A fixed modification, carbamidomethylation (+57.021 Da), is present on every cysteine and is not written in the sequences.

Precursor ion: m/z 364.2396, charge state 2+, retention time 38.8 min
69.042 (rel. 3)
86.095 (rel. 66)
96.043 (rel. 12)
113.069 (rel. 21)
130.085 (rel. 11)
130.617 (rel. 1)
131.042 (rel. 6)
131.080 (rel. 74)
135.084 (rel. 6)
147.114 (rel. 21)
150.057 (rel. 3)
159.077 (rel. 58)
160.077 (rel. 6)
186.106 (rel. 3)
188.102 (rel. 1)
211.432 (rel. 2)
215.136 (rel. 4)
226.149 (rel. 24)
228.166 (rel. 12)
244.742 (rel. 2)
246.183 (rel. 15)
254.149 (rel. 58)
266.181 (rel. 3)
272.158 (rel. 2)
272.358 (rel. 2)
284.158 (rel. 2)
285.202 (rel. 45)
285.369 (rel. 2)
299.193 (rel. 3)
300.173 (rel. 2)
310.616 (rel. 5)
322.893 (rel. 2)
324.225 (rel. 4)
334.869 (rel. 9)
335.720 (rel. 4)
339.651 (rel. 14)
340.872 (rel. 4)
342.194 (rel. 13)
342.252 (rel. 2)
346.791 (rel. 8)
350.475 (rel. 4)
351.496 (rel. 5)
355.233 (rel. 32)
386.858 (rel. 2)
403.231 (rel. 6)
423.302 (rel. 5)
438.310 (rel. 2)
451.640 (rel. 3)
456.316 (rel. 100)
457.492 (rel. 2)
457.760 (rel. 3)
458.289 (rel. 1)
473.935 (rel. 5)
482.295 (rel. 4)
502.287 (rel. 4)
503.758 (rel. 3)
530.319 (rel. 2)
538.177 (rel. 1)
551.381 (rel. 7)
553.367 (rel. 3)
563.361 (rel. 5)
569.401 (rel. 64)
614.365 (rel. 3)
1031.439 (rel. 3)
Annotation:
  147.114 y1+ +K
  246.183 y2+ +V
  456.316 y4+ +PL
  569.401 y5+ +L
  285.202 y5++
  159.077 b2+ +GT
  272.158 b3+ +L
  482.295 b5+ +PL
  130.085 y1-NH3+
  254.149 b3-H2O+
  563.361 b6-H2O+
  131.080 a2+
  355.233 precursor-H2O++
  324.225 internal LPL
  86.095 immonium L/I
Leading candidate: GTLPLVK (65%)
Precursor neutral mass: 726.465 Da

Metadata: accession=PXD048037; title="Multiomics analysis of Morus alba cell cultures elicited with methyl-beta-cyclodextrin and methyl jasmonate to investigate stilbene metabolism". Organism: Morus alba. Sample details: material: suspension culture cells; extract: total protein, phenol extraction, tryptic digest; treatment: control (unelicited); time: 72 h. Proteolysis: trypsin. Which instrument and fragmentation? 6550 iFunnel Q-TOF LC/MS and CID.